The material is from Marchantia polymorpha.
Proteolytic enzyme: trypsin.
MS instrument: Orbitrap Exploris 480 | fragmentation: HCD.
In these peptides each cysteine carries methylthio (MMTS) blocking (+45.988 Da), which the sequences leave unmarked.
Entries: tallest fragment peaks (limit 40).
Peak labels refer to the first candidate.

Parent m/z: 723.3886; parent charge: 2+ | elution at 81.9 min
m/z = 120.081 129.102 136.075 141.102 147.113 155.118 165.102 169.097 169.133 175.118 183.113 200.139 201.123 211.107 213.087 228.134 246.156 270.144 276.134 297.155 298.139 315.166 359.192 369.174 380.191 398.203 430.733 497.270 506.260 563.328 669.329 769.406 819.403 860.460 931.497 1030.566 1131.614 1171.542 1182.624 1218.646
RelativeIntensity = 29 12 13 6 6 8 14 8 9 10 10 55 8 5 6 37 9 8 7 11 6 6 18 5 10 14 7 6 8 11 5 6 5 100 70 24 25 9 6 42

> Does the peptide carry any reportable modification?
None to report.

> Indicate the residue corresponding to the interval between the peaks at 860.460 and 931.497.
Measured gap 71.037 versus residue mass 71.037: a match to alanine (A).

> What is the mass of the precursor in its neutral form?
A neutral mass of 1444.763 Da follows from (m/z − 1.00728) × 2.

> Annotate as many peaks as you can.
{"imm(F)": 120.081, "int AP-28": 141.102, "int AP": 169.097, "y1": 175.118, "int LS-18": 183.113, "a2": 200.139, "int LS": 201.123, "b2-17": 211.107, "b2": 228.134, "int FQ": 276.134, "b3-18": 297.155, "b3-17": 298.139, "b3": 315.166, "int STVA": 359.192, "int APAE": 369.174, "b4-18": 398.203, "y7(2+)": 430.733, "b5-18": 497.270, "y4": 563.328, "y7": 860.460, "y8": 931.497, "y9": 1030.566, "y10": 1131.614, "y11": 1218.646}

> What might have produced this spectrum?
1. NLSTVAPAEFQIR - very high, 99%

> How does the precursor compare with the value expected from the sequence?
The expected m/z is 723.3910, making the error -3.3 ppm.

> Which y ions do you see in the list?
y1, y4, y7, y8, y9, y10 and y11.

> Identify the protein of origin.
C2 domain-containing protein (AXG93_1112s1290, A0A176WCK5), residues 171 to 183; number of other genes with the same peptide: 1.

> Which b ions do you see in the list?
b2 and b3.